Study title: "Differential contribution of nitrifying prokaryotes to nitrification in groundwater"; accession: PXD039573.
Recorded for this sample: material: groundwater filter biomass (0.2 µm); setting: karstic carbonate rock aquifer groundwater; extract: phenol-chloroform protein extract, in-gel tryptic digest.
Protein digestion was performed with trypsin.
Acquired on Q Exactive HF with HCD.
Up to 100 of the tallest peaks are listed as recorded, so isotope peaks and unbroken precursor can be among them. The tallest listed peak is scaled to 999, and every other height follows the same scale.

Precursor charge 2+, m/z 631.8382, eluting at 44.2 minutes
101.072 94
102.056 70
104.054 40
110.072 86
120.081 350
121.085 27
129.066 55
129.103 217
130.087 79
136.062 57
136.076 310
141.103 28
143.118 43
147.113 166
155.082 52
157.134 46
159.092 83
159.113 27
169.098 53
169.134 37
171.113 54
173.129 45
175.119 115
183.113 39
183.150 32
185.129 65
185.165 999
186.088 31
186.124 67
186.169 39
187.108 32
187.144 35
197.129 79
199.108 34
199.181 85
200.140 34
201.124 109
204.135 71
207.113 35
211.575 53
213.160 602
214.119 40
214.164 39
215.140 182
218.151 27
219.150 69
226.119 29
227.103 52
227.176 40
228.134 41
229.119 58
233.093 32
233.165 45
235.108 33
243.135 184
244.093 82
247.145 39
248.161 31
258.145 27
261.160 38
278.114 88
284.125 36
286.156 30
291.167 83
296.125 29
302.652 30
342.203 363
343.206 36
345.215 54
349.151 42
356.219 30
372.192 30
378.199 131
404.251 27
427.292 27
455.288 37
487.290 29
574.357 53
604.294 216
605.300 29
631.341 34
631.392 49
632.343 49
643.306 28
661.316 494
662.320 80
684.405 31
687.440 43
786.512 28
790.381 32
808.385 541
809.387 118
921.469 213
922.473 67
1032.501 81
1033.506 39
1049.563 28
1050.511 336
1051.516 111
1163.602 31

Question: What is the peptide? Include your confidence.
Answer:
  VIEIFGPESSGK 99%

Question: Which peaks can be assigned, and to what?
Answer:
| m/z | ion |
|---|---|
| 102.056 | E immonium |
| 120.081 | F immonium |
| 121.085 | F immonium 13C |
| 129.103 | y1-H2O |
| 130.087 | y1-NH3 |
| 147.113 | y1 |
| 155.082 | int GP |
| 185.165 | a2 |
| 186.124 | y2-H2O |
| 186.169 | a2 13C |
| 187.108 | y2-NH3 |
| 199.108 | int PE-CO |
| 204.135 | y2 |
| 213.160 | b2 |
| 214.164 | b2 13C |
| 215.140 | int IE-CO |
| 227.103 | int PE |
| 233.165 | int IF-CO |
| 243.135 | int IE |
| 261.160 | int IF |
| 284.125 | int GPE |
| 291.167 | y3 |
| 302.652 | y6(2+) |
| 342.203 | b3 |
| 343.206 | b3 13C |
| 356.219 | int IEI |
| 378.199 | y4 |
| 427.292 | a4 |
| 455.288 | b4 |
| 604.294 | y6 |
| 605.300 | y6 13C |
| 643.306 | y7-H2O |
| 661.316 | y7 |
| 662.320 | y7 13C |
| 790.381 | y8-H2O |
| 808.385 | y8 |
| 809.387 | y8 13C |
| 921.469 | y9 |
| 922.473 | y9 13C |
| 1032.501 | y10-H2O |
| 1033.506 | y10-H2O 13C |
| 1050.511 | y10 |
| 1051.516 | y10 13C |
| 1163.602 | y11 |

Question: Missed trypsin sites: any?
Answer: No site was missed.